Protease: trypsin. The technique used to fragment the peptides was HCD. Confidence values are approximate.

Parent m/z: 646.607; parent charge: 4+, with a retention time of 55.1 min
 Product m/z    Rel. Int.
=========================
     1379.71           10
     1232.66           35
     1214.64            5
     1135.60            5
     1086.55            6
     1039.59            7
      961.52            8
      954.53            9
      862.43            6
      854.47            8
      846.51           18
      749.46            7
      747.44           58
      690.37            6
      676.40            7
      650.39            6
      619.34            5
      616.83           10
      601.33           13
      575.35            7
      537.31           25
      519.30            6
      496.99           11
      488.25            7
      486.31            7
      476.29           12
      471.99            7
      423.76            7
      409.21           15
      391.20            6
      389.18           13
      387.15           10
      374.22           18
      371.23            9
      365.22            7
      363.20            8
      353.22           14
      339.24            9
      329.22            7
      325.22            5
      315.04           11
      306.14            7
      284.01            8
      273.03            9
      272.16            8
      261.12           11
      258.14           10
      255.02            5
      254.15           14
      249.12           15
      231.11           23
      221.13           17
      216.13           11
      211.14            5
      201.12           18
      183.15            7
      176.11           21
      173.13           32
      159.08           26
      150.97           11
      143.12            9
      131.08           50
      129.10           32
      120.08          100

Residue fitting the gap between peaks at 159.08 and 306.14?
The peaks are 147.06 apart, matching phenylalanine (F) with residue mass 147.07.

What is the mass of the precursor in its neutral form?
Taking the proton mass 1.00728 off the m/z and then multiplying by 4 gives 2582.399 Da.

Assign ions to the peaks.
{"imm(F)": 120.08, "y1-H2O": 129.10, "a2": 131.08, "b2": 159.08, "internal TV-CO": 173.13, "internal PI-CO": 183.15, "internal TV": 201.12, "internal PI": 211.14, "internal SK": 216.13, "internal FT-CO": 221.13, "internal FT-H2O": 231.11, "internal FT": 249.12, "internal GLT-H2O": 254.15, "internal TVG": 258.14, "internal GLT": 272.16, "b3": 306.14, "internal LSK": 329.22, "internal PIK": 339.24, "internal SKF": 363.20, "y6-H2O++": 365.22, "internal TVGL": 371.23, "y6++": 374.22, "internal PSSD": 387.15, "b4-H2O": 389.18, "y3-H2O": 391.20, "y3": 409.21, "y7++": 423.76, "internal LSKF": 476.29, "internal PIKF": 486.31, "b5-H2O": 488.25, "y4-H2O": 519.30, "y4": 537.31, "internal PIKFD": 601.33, "y11++": 616.83, "y5": 650.39, "y12++": 690.37, "y6": 747.44, "y7": 846.51, "y15++": 854.47, "y17++": 954.53, "y19++": 1039.59, "y10": 1135.60, "y11-H2O": 1214.64, "y11": 1232.66, "y12": 1379.71}

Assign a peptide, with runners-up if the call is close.
SAFTVGLTVLSKFPSSDVPIKFDK
Confidence in the match: very strong, 99%

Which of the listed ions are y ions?
y3, y4, y5, y6, y7, y10, y11, y12, y15, y17 and y19.